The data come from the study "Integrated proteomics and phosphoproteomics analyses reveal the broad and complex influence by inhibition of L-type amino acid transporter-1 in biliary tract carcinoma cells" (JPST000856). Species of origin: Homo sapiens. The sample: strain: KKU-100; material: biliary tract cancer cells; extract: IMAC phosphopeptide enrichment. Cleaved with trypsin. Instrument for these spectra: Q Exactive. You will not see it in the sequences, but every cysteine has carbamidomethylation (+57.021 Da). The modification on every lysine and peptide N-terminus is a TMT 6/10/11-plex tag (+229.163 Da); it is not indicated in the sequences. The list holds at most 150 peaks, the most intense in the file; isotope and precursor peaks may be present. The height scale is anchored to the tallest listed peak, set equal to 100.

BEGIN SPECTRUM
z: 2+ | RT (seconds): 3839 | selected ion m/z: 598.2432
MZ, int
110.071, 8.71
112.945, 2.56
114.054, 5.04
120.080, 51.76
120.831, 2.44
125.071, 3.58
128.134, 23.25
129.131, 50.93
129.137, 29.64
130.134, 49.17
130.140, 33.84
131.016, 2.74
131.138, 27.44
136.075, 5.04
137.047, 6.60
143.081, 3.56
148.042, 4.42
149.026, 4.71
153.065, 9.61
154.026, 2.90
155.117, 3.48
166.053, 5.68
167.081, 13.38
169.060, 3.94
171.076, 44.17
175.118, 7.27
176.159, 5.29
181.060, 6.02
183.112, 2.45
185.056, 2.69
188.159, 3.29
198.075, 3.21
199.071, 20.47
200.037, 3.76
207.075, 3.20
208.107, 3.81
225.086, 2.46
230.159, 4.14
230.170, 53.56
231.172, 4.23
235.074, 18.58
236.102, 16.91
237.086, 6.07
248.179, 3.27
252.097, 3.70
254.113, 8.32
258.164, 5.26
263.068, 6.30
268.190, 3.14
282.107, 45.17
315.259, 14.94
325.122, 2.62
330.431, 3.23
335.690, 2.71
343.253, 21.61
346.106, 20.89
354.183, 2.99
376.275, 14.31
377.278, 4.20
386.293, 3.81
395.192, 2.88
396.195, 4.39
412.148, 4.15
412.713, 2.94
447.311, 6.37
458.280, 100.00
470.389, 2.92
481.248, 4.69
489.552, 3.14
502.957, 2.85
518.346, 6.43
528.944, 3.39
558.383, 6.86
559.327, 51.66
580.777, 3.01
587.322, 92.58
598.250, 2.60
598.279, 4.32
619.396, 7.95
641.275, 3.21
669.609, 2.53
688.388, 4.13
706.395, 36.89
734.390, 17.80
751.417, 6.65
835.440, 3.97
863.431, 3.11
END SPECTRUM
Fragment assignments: 166.053 (y1 +M[Oxidation]), 343.253 (b1 +I), 458.280 (b2 +D), 587.322 (b3 +E), 734.390 (b4 +F), 863.431 (b5 +E), 148.042 (y1-H2O), 235.074 (y2-H3PO4), 315.259 (a1), 559.327 (a3), 706.395 (a4), 835.440 (a5), 120.080 (imm F), 230.170 (tag ion), 128.134 (tag reporter), 129.131 (tag reporter), 129.137 (tag reporter), 130.134 (tag reporter), 130.140 (tag reporter), 131.138 (tag reporter), 231.172 (tag ion iso1)
Best candidate: IDEFES[Phospho]M[Oxidation]
Confidence in the match: confident
PTMs: phosphorylation on S6 and oxidation on M7
Formula: C45[13C]4H76N8[15N]O21PS
Calculated monoisotopic mass: 1194.4719 Da
Precursor error: -0.0 ppm
Backbone bonds with an ion: 6 of 6
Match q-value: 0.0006
Order not shown by the fragments: none